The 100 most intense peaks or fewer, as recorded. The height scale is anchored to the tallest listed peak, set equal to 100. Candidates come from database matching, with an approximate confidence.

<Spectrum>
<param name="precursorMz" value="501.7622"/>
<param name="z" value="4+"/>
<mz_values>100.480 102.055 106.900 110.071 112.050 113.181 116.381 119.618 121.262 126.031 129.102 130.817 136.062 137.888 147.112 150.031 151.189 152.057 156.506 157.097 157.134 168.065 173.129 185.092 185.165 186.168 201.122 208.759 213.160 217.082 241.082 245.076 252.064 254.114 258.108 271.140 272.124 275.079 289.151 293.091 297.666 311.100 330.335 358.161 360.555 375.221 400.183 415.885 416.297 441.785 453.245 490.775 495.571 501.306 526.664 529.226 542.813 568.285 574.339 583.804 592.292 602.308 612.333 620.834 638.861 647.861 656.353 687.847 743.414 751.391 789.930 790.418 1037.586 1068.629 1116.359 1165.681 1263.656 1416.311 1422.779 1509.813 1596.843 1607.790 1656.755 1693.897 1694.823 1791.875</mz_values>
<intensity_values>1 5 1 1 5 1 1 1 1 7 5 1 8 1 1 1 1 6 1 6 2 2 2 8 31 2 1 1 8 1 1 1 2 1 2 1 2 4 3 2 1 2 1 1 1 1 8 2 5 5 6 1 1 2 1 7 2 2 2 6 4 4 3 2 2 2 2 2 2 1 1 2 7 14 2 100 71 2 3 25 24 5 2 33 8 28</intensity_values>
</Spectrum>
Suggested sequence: VLPSSQEPGELRQS[Phospho]LRK (prob. 0.99)
Modified residues: phosphorylation on S14
Precursor mass error: -0.2 ppm
Explained intensity: 78%
Backbone bonds with an ion: 9 of 16
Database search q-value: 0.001
Protein's organism: Exaiptasia diaphana
Precursor neutral mass: 2003.020 Da
Residues the ladder does not order: V1-L2, S5-Q6, G9-E10, L11-S14, L15-R16
Peaks accounted for: 102.055: imm. E, 129.102: y1-H2O, 147.112: y1, 157.097: int PS-CO, 185.092: int PS, 185.165: a2, 186.168: a2 isotope, 213.160: b2, 254.114: int PSS-H2O, 258.108: int QE, 272.124: int PSS, 400.183: int PSSQ, 416.297: y3, 441.785: y7-H3PO4++, 490.775: y7++, 529.226: int PSSQE, 583.804: y9++, 612.333: b6, 647.861: y11-H3PO4++, 687.847: y11-H2O++, 1068.629: y9-H3PO4, 1165.681: y10-H3PO4, 1263.656: y10, 1422.779: y12-H3PO4, 1509.813: y13-H3PO4, 1596.843: y14-H3PO4, 1607.790: y13, 1693.897: y15-H3PO4, 1694.823: y14, 1791.875: y15

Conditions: Sampled organism(s): Exaiptasia diaphana. Urea lysis, FASP trypsin/Lys-C digestion, high pH reversed-phase fractionation, TiO2 phosphopeptide enrichment, nanoLC on C18 with Q Exactive HF (DDA) or Orbitrap Fusion Lumos (DIA). The sample: material: whole anemones; extract: TiO2 phosphopeptide enrichment after high pH fractionation. The proteins were cleaved with trypsin. Note that fragments of known charge are reported as if singly charged.